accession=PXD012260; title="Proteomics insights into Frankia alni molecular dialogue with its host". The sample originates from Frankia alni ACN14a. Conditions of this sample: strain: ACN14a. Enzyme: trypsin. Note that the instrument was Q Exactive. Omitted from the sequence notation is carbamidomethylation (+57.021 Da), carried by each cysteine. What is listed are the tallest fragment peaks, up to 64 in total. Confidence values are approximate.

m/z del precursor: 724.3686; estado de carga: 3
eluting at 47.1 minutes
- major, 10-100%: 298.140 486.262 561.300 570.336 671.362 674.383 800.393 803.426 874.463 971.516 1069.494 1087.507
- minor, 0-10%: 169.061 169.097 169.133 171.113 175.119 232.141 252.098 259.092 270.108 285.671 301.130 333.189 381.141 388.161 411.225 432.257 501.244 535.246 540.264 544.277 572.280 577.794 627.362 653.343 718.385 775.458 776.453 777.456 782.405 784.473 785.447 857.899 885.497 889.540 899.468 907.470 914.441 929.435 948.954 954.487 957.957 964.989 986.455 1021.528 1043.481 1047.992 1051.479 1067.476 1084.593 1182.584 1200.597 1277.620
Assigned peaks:
* 971.516 = y9
* 1069.494 = b10-H2O
* 486.262 = y9++
* 874.463 = y8
* 803.426 = y7
* 800.393 = b7
* 674.383 = y6
* 561.300 = y5
* 298.140 = internal PAE
* 1087.507 = b10
* 572.280 = b5
* 169.097 = internal PA
* 432.257 = y4
* 301.130 = b2
* 929.435 = b8
* 986.455 = b9
* 175.119 = y1
* 1182.584 = b11-H2O
* 333.189 = y3
* 1200.597 = b11
* 540.264 = internal PAEIE
* 232.141 = y2
* 954.487 = y9-NH3
* 501.244 = b4
* 411.225 = internal LPAE
* 259.092 = internal EE
* 1084.593 = y10
* 653.343 = b6-H2O
* 388.161 = b3
* 544.277 = y5-NH3
* 535.246 = b10-H2O++
* 171.113 = internal AV
Call: YHSLAVEEGTLPAEIEVTGR (confidence 99%)
Formula: C95H151N25O33
Mass error: -3.1 ppm
Share of listed intensity explained: 67%
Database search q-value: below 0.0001
Protein: Aminodeoxychorismate synthase subunit II, component of p-aminobenzoate synthase multienzyme complex (pabA, Q0RB09)
Position in protein: 142-161
Residues whose order the peaks leave open: Y1-H2, V6-E7